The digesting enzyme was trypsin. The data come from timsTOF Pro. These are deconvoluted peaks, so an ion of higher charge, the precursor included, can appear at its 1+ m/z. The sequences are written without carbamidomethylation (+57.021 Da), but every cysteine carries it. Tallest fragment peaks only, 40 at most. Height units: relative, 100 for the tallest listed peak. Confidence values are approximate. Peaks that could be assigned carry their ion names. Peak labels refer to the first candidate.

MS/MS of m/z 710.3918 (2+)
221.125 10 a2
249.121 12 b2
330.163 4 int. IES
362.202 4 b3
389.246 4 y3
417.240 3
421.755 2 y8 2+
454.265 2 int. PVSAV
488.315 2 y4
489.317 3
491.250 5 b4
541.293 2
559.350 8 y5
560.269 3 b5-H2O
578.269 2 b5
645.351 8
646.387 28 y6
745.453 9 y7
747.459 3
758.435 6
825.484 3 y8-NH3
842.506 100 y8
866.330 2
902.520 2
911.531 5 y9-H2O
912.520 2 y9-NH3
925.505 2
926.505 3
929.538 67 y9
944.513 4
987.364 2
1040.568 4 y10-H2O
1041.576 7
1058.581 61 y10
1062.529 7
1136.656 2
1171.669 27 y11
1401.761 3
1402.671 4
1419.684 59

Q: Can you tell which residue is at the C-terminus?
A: Arginine, R.

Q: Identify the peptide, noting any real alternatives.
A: TFIESPVSAVITR
Chance of being right: 99%